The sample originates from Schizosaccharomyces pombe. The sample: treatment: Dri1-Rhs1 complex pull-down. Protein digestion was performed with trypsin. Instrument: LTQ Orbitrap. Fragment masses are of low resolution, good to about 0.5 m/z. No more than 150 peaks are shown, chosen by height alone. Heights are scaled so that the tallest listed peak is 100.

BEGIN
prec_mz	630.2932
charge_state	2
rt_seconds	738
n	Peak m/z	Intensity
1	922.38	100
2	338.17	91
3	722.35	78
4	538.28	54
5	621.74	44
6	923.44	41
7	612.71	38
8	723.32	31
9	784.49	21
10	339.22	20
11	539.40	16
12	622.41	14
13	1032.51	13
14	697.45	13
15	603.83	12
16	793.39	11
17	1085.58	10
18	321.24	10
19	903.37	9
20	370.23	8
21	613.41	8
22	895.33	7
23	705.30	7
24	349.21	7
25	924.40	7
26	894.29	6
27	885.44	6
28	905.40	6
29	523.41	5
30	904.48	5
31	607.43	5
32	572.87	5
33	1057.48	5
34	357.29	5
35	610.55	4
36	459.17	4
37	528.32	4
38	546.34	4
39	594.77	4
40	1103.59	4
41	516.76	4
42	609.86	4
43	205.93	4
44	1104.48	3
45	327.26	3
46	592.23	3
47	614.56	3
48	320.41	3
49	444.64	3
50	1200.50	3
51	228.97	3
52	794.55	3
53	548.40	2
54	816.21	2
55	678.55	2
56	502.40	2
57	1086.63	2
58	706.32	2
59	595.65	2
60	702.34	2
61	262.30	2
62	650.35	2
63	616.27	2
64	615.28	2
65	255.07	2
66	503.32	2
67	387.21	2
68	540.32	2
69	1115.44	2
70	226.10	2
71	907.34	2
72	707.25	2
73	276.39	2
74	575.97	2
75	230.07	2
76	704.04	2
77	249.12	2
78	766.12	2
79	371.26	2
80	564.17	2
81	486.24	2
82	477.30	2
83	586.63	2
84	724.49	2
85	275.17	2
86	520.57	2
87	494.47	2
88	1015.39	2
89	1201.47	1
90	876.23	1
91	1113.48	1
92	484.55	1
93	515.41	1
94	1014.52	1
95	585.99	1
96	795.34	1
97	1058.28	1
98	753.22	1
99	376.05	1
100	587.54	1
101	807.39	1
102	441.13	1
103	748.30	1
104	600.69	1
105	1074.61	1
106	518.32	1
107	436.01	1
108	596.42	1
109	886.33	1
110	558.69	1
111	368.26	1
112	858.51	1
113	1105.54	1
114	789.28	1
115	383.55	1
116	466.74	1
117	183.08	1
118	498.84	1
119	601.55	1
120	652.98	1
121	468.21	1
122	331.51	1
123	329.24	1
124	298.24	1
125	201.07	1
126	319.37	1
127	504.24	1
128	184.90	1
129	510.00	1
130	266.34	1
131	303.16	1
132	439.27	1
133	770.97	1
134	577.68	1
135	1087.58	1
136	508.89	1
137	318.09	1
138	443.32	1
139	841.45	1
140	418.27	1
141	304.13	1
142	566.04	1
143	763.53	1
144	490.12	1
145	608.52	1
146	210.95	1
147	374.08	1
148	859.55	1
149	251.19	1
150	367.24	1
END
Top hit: RAESYDAEYR (prob. 99%)
PTMs: none
Cleavages seen: 8 of 9
Source protein: Large ribosomal subunit protein uL30C (rpl701, O60143)
Residues: 55-64
Residues the ladder does not order: S4-Y5
Marked peaks: y2 (338.17), y4 (538.28), y5^2+ (327.26), y7 (903.37), y8 (1032.51), y8^2+ (516.76), y9 (1103.59), b3 (357.29), b5 (607.43), b6 (722.35), b7 (793.39), b8 (922.38), b9 (1085.58), y2-17 (321.24), y7-18 (885.44), b6-17 (705.30), b8-17 (905.40), a9 (1057.48), precursor-18^2+ (621.74), y4 iso1 (539.40), b5 iso1 (608.52), b6-17 iso1 (706.32), b6 iso1 (723.32), b7 iso1 (794.55), b8 iso1 (923.44), b9 iso1 (1086.63), y9 iso1 (1104.48)